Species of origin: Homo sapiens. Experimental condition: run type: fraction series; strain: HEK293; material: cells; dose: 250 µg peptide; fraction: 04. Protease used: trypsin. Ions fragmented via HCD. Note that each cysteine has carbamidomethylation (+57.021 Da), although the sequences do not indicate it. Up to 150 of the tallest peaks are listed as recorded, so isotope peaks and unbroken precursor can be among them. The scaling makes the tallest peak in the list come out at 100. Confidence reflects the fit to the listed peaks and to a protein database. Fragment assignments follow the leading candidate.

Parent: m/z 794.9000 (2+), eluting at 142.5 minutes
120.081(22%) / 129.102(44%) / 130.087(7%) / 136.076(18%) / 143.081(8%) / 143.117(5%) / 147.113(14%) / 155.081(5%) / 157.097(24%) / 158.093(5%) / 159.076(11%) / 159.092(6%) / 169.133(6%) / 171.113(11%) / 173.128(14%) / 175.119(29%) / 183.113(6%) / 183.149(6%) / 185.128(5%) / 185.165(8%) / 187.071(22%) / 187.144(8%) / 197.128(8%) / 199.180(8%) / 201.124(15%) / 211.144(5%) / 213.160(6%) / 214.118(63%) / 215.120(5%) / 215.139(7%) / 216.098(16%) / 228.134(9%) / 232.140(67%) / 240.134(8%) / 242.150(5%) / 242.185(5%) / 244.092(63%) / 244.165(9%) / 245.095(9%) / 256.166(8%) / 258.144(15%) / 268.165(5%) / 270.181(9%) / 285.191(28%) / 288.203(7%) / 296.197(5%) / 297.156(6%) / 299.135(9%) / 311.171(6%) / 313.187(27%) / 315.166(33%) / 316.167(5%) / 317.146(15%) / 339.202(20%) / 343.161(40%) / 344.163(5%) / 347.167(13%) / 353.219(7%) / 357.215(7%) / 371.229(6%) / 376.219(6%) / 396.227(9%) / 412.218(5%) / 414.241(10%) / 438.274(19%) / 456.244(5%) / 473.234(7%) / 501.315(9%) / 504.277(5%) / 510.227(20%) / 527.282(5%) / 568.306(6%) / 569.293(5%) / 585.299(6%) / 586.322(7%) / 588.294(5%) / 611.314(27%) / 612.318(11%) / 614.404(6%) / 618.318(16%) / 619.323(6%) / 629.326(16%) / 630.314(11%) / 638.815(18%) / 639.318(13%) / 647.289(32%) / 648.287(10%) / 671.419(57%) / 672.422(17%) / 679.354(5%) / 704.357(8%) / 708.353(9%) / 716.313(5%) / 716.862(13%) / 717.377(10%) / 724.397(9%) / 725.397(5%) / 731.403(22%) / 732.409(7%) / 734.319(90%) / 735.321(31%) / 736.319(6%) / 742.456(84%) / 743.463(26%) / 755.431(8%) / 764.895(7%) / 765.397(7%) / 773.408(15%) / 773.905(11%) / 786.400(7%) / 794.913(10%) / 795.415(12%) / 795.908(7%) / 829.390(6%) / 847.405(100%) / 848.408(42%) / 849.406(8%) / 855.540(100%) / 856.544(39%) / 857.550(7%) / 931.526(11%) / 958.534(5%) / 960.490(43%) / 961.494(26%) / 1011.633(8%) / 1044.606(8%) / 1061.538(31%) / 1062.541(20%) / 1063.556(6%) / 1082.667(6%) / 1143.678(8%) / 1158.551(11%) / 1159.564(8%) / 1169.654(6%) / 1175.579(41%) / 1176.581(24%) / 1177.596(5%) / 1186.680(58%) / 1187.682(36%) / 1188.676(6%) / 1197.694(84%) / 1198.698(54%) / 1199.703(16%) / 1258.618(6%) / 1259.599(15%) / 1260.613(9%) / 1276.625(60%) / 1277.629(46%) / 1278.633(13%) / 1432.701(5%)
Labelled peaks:
y(7) 847.405
y(6) 734.319
y(2) 232.140
b(2) 214.118
y(11) 1276.625
y(11) isotope 1277.629
a(1) 129.102
y(8) 960.490
y(7) isotope 848.408
y(10) 1175.579
VTN internal 315.166
y(5) 647.289
y(9) 1061.538
y(6) isotope 735.321
y(1) 175.119
a(3) 285.191
b(6)-H2O 611.314
b(3) 313.187
y(8) isotope 961.494
b(1) 157.097
y(10) isotope 1176.581
y(9) isotope 1062.541
y(4) 510.227
immonium Y 136.076
y(11)²⁺ 638.815
b(6) 629.326
TN internal 216.098
VT internal 201.124
y(11)-NH3 1259.599
GVT internal 258.144
TNT internal 317.146
VT-CO internal 173.128
y(11)²⁺ isotope 639.318
y(3) 347.167
y(13)²⁺ 716.862
y(11) 2nd isotope 1278.633
y(10)-NH3 1158.551
b(6)-H2O isotope 612.318
y(5) isotope 648.287
TNT-H2O internal 299.135
y(13)-NH3²⁺ 708.353
b(7)-H2O 724.397
y(11)-NH3 isotope 1260.613
b(4)-H2O 396.227
TI-CO internal 187.144
y(10)-NH3 isotope 1159.564
TI-H2O internal 197.128
GVT-H2O internal 240.134
y(7) 2nd isotope 849.406
TI internal 215.139
prec-NH3²⁺ 786.400
y(11)-H2O 1258.618
y(6) 2nd isotope 736.319
VTN-H2O internal 297.156
y(7)-H2O 829.390
VT-H2O internal 183.113
b(2) isotope 215.120
y(1)-NH3 158.093
VTN internal isotope 316.167
y(10)²⁺ 588.294
y(6)-H2O 716.313
b(7)-H2O isotope 725.397
Sequence: (+43.01)-LGVTNTIISHYDGR
Probability correct: 90%
Alternative assignments: none
Chemical formula: C68H109N21O23; Precursor error: -9.5 ppm; Matched intensity: 51%; Bond coverage: 13 of 13; Protein: 28S rRNA (cytosine(4447)-C(5))-methyltransferase (NOP2, P46087); Location: 432-445; Organism: Homo sapiens; Precursor neutral mass: 1587.785 Da; Order not fixed by the main ion series: none